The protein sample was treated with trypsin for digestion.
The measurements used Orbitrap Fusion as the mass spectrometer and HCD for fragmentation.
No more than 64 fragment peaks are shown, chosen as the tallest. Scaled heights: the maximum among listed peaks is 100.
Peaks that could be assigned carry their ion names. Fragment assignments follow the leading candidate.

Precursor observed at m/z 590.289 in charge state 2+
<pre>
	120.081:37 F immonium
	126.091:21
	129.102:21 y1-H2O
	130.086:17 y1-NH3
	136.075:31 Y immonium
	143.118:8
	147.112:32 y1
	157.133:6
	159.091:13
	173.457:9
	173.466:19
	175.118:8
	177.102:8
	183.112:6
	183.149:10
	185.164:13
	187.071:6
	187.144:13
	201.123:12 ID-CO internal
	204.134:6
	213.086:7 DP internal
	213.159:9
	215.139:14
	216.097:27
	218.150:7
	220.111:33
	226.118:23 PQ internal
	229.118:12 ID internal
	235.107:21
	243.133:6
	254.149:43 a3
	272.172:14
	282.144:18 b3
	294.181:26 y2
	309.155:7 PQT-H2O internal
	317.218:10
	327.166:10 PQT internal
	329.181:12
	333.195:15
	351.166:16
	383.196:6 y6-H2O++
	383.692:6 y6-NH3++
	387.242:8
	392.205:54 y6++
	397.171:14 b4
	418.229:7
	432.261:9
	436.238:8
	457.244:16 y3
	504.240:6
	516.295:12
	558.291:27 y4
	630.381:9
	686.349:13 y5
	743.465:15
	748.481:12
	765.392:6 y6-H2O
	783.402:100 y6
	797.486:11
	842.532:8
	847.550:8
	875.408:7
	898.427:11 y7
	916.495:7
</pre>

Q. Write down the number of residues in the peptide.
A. 10 residues in total.

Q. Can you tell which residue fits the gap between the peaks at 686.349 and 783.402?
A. With a residue mass of 97.053, proline (P) matches the gap of 97.053.

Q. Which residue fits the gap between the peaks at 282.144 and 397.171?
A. With a residue mass of 115.027, aspartate (D) matches the gap of 115.027.

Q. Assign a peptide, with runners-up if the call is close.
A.
  (pyro)-QGIDPQTYFK (prob. 99%)

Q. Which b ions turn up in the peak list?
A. b3 and b4.

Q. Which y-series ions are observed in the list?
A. y1, y2, y3, y4, y5, y6 and y7.